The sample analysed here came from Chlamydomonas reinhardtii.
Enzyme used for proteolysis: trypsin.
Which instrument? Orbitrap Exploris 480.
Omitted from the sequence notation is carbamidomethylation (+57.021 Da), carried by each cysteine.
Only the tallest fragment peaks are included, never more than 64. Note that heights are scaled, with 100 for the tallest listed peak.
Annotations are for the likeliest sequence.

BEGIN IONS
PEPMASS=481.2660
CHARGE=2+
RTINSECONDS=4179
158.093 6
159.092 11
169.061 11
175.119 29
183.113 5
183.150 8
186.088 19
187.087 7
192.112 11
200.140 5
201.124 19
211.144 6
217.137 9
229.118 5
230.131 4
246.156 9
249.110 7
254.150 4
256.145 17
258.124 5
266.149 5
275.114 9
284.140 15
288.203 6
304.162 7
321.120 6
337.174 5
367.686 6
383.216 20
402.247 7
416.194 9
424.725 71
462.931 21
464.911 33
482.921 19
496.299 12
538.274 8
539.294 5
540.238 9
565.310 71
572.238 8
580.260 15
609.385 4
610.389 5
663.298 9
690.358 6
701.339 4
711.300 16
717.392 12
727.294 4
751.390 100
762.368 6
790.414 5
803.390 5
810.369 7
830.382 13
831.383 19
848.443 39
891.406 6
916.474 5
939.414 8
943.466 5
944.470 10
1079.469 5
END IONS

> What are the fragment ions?
y1-NH3 = 158.093, immonium W = 159.092, y1 = 175.119, a2 = 183.150, b2 = 211.144, internal PW-CO = 256.145, internal PW = 284.140, y2 = 288.203, y5-NH3++ = 367.686, y3 = 402.247, y6++ = 424.725, y4 = 565.310, y5 = 751.390, y6 = 848.443

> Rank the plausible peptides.
IPWYNLR
Certainty: 99%

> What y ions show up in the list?
y1, y2, y3, y4, y5 and y6.